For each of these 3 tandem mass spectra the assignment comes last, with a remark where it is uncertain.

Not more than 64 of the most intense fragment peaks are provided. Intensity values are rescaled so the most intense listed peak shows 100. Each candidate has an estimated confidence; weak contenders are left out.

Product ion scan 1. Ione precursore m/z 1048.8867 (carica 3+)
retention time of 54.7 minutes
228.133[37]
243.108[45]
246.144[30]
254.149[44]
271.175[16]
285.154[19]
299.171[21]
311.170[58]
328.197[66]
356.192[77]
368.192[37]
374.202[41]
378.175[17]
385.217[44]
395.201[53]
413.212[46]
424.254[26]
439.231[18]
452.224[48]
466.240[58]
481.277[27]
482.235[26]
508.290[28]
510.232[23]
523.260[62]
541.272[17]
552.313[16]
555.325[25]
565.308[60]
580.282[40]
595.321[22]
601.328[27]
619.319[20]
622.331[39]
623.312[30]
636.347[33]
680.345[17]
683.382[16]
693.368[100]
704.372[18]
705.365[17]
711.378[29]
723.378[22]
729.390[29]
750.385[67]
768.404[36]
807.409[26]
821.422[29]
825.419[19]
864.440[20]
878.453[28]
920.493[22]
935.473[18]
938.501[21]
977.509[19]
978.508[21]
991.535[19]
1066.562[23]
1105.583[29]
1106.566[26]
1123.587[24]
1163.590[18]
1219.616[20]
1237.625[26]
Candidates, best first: no reliable match

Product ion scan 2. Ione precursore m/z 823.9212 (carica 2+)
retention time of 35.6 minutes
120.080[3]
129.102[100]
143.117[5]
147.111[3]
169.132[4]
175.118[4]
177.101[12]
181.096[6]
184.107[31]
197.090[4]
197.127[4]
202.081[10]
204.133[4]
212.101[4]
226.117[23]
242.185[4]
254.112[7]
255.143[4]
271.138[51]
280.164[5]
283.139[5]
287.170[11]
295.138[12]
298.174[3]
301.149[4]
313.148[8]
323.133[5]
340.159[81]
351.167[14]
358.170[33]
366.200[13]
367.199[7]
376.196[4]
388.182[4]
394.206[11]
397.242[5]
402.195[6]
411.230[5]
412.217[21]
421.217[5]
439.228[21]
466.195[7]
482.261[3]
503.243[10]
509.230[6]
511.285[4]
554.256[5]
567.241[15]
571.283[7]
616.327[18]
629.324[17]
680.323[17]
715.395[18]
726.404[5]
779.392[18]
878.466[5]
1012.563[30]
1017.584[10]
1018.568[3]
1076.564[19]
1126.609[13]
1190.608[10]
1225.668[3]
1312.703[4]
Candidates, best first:
1) [Carbamidomethyl]-VNSVNPTVVLTDM[Oxidation]GK: 70%
Peak identities: 147.11 [y1], 204.13 [y2], 351.17 [y3], 466.20 [y4], 567.24 [y5], 680.32 [y6], 779.39 [y7], 878.47 [y8], 1076.56 [y10], 1190.61 [y11], 271.14 [b2], 358.17 [b3], 571.28 [b5], 287.17 [y3-64], 402.20 [y4-64], 503.24 [y5-64], 616.33 [y6-64], 715.40 [y7-64], 1012.56 [y10-64], 1126.61 [y11-64], 1225.67 [y12-64], 1312.70 [y13-64], 254.11 [b2-17], 340.16 [b3-18], 439.23 [b4-18], 554.26 [b5-17], 129.10 [a1], 184.11 [int. NP-28], 202.08 [int. NS], 212.10 [int. NP], 280.16 [int. PTV-18], 283.14 [int. NSV-18], 295.14 [int. NPT-18], 298.17 [int. PTV], 301.15 [int. NSV], 313.15 [int. NPT], 397.24 [int. PTVV], 412.22 [int. VNPT]

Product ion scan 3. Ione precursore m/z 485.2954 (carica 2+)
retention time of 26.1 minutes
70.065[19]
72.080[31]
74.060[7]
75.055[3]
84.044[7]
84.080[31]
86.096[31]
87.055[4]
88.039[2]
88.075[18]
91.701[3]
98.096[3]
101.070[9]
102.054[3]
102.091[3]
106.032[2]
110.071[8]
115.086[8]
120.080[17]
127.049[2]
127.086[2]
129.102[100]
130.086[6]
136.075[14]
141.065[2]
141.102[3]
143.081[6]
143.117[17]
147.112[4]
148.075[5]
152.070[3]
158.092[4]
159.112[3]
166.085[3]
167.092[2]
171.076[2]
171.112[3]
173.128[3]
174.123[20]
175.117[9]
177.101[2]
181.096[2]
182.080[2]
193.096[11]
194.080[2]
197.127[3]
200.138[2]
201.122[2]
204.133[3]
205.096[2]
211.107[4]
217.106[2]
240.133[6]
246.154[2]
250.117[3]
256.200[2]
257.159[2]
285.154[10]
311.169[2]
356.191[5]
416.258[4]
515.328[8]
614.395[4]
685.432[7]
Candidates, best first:
1) [Carbamidomethyl]-VQAVVAVAR: 75%
Peak identities: 175.12 [y1], 246.15 [y2], 416.26 [y4], 515.33 [y5], 614.40 [y6], 685.43 [y7], 285.15 [b2], 356.19 [b3], 158.09 [y1-17], 129.10 [a1], 257.16 [a2], 72.08 [immonium V], 84.04 [immonium Q-17], 101.07 [immonium Q]

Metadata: Digestion protease: trypsin. Fragmentation type: HCD.